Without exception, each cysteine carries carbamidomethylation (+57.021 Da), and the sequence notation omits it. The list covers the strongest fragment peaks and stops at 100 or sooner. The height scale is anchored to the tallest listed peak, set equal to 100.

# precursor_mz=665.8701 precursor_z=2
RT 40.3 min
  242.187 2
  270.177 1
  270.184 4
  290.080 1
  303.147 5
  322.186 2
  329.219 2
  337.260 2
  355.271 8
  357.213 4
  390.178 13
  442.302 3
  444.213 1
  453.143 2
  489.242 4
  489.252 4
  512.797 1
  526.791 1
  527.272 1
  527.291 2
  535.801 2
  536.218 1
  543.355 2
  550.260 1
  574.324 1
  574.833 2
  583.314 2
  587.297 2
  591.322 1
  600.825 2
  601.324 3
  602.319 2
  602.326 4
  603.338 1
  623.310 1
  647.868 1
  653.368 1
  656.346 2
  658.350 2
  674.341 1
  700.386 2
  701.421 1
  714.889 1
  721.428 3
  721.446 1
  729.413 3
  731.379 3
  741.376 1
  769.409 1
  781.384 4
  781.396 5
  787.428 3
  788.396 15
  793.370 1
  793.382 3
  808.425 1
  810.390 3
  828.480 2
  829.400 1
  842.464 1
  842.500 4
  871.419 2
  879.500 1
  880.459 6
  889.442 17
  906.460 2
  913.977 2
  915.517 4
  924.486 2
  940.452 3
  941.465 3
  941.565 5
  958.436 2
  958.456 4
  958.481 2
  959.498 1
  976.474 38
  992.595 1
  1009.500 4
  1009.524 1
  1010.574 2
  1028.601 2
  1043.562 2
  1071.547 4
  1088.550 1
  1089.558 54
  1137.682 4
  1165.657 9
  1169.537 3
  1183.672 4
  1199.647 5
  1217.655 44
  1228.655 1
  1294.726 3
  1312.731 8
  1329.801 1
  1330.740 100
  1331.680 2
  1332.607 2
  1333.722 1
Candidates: {"IKLSTGELVSHF": 0.99}
Chemical formula: C61H99N15O18 | Monoisotopic mass: 1329.7293 Da | Intensity explained: 70% | Protein's organism: Chryseobacterium nematophagum | Measured neutral mass: 1329.726 Da | Residues whose order the peaks leave open: none
Marked peaks: 1330.740 precursor | 1089.558 y10 | 1217.655 y11 | 976.474 y9 | 889.442 y8 | 788.396 y7 | 390.178 y3 | 1165.657 b11 | 355.271 b3 | 303.147 y2 | 1199.647 y11-H2O | 941.565 b9 | 958.456 y9-H2O | 489.242 y4 | 602.326 y5 | 842.500 b8 | 1071.547 y10-H2O | 731.379 y6 | 442.302 b4 | 729.413 b7 | 337.260 b3-H2O | 1028.601 b10 | 543.355 b5 | 242.187 b2 | 329.219 int. KLS | 574.324 b11-H2O(2+) | 701.421 a7

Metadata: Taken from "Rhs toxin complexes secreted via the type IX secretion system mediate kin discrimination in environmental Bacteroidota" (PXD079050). Material from Chryseobacterium nematophagum was analysed. Recorded for this sample: material: culture supernatant (secreted proteins); genotype: wild type; time: overnight culture; extract: TCA precipitation. The digesting enzyme was trypsin. Which instrument? timsTOF HT.